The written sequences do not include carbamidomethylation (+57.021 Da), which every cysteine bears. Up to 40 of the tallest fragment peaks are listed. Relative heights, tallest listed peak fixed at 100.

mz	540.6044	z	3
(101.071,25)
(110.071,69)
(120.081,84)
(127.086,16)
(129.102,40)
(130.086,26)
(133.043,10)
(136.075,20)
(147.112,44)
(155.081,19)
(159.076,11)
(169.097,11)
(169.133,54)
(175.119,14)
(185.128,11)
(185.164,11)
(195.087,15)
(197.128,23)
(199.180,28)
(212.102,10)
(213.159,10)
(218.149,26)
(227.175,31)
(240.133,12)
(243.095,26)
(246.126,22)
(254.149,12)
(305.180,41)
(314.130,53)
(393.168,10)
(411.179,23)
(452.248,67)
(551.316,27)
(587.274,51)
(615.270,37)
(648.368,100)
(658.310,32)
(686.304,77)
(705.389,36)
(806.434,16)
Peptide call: CLHGFAQTGPVFSAK - very high, 99%
Calculated mass: 1618.7926 Da | Mass error: -0.8 ppm | Intensity explained: 81% | Bonds covered: 11 of 14 | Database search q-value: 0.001 | Source protein: Serine hydrolase (DASC09_061000, A0AAV5QW65) | Position in protein: 12-26 | Measured neutral mass: 1618.791 Da | Specificity: one end was not made by the enzyme
Fragment annotation:
Imm-Q: 101.07
Imm-H: 110.07
Imm-F: 120.08
int(GP-28): 127.09
y1-18: 129.10
y1-17: 130.09
a1: 133.04
y1: 147.11
int(GP): 155.08
int(TG): 159.08
int(PV-28): 169.13
int(HG): 195.09
int(PV): 197.13
y2: 218.15
a2: 246.13
int(GPV): 254.15
y3: 305.18
b3-18: 393.17
b3: 411.18
y4: 452.25
y5: 551.32
a5: 587.27
b5: 615.27
y6: 648.37
b12^2: 658.31
b6: 686.30
y7: 705.39
y8: 806.43

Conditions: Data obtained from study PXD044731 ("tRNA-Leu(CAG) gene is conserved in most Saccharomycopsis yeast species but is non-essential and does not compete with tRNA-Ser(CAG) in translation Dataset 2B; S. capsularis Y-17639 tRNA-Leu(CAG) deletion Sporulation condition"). organism=Saccharomycopsis capsularis. Sample details: strain: NRRL Y-17639; genotype: tRNA-Leu(CAG) deletion; material: cells; treatment: sporulation condition; medium: YM agar; time: 24 days at 25 °C. Digestion was done with trypsin. Which instrument? Q Exactive. The peak lists were processed by MaxQuant, which moves fragments of known charge to their 1+ m/z.